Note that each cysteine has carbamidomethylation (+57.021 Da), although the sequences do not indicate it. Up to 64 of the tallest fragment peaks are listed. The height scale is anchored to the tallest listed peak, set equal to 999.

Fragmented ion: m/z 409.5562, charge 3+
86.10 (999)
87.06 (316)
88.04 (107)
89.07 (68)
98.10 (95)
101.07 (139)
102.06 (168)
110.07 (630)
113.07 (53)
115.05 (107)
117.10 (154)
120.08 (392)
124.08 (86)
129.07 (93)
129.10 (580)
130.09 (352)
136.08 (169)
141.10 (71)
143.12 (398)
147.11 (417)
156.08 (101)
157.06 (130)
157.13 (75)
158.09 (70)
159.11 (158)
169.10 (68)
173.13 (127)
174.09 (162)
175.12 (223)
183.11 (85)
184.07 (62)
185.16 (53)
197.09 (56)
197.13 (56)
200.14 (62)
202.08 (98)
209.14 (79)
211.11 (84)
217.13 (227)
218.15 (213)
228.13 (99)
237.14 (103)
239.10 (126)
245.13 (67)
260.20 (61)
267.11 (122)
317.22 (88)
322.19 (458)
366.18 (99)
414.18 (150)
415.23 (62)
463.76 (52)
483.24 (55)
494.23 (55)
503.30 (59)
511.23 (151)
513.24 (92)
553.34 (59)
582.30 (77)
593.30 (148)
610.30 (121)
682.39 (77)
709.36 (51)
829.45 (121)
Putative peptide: NSVPFEHVVAK (almost certain)
Modified residues: none; Molecular formula: C56H87N15O16; Theoretical neutral mass: 1225.6455 Da; Precursor mass error: +1.0 ppm; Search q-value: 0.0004; Neutral mass: 1225.647 Da; Order not fixed by the main ion series: N1-S2, H7-V8
Interpreted peaks:
86.10 (999) = ?
87.06 (316) = a1
88.04 (107) = ?
89.07 (68) = ?
98.10 (95) = ?
101.07 (139) = ?
102.06 (168) = immonium E
110.07 (630) = immonium H
113.07 (53) = ?
115.05 (107) = ?
117.10 (154) = ?
120.08 (392) = immonium F
124.08 (86) = ?
129.07 (93) = ?
129.10 (580) = y1-H2O
130.09 (352) = y1-NH3
136.08 (169) = ?
141.10 (71) = ?
143.12 (398) = ?
147.11 (417) = y1
156.08 (101) = ?
157.06 (130) = ?
157.13 (75) = ?
158.09 (70) = ?
159.11 (158) = y3++
169.10 (68) = ?
173.13 (127) = ?
174.09 (162) = a2
175.12 (223) = ?
183.11 (85) = ?
184.07 (62) = b2-H2O
185.16 (53) = ?
197.09 (56) = ?
197.13 (56) = ?
200.14 (62) = y2-H2O
202.08 (98) = b2
209.14 (79) = ?
211.11 (84) = ?
217.13 (227) = ?
218.15 (213) = y2
228.13 (99) = ?
237.14 (103) = ?
239.10 (126) = ?
245.13 (67) = ?
260.20 (61) = ?
267.11 (122) = ?
317.22 (88) = y3
322.19 (458) = ?
366.18 (99) = int(EHV)
414.18 (150) = int(FEH)
415.23 (62) = y7++
463.76 (52) = y8++
483.24 (55) = ?
494.23 (55) = ?
503.30 (59) = ?
511.23 (151) = int(PFEH)
513.24 (92) = int(FEHV)
553.34 (59) = y5
582.30 (77) = ?
593.30 (148) = ?
610.30 (121) = int(PFEHV)
682.39 (77) = y6
709.36 (51) = int(PFEHVV)
829.45 (121) = y7

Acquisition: Digested with trypsin. Acquired with HCD fragmentation.